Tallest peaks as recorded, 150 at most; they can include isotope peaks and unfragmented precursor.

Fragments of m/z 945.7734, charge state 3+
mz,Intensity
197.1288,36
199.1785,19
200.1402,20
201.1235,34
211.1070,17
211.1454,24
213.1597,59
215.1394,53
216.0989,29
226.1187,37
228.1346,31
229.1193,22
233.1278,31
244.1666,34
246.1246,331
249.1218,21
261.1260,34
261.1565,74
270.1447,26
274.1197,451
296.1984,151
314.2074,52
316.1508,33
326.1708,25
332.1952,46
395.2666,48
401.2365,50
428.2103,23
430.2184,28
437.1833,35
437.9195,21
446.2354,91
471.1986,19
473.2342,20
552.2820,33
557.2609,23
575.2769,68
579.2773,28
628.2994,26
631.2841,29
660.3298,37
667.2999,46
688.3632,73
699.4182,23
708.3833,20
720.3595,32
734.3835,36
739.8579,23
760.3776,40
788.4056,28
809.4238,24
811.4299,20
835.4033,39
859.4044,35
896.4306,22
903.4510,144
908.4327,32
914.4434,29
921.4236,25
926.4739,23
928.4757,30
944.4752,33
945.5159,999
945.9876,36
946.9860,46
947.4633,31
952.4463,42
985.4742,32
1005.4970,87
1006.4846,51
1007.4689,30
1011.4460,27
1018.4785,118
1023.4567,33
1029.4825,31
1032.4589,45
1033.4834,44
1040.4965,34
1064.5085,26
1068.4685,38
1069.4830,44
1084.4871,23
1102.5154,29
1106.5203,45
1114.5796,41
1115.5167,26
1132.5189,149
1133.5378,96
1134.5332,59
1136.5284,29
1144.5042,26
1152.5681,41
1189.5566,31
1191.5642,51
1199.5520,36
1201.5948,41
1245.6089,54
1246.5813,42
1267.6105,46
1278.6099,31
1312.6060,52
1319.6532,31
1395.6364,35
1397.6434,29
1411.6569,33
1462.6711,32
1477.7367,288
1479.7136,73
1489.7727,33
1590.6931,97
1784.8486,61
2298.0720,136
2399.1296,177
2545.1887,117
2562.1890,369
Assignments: y2 +NK (261.1565) | y3 +A (332.1952) | y4 +N (446.2354) | y5 +E (575.2769) | y6 +L (688.3632) | y8 +SQ (903.4510) | y9 +D (1018.4785) | y17 2+ (985.4742) | y20 +SLQ (2298.0720) | y21 +T (2399.1296) | y22 +Y (2562.1890) | b2 +SW (274.1197) | b3 +Y (437.1833) | b9 (1132.5189) | b10 +I (1245.6089) | b13 +ESE (1590.6931) | y5-H2O (557.2609) | y10-NH3 (1115.5167) | y18-H2O 2+ (1040.4965) | y21-NH3 2+ (1191.5642) | y22-NH3 (2545.1887) | a2 (246.1246) | internal LN-CO (200.1402) | internal SL (201.1235) | internal SQ (216.0989) | internal LN (228.1346)
Top hit: SWYTSLQEHIESELNDSQLENANK (confidence 99%)
Molecular formula: C121H183N33O46 | Calculated monoisotopic mass: 2834.2995 Da | Error: -0.4 ppm | Intensity explained: 38% | Order not shown by the fragments: S1-W2, S5-Q7, E8-H9, E11-E13, L14-N15, S17-Q18, N23-K24

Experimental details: organism=Danio rerio. Sample conditions: material: regenerating mandible tissue. Enzyme used for proteolysis: trypsin. MS used: Q Exactive HF. Multiply charged fragments may be listed at their singly charged m/z, since the data were charge-deconvoluted.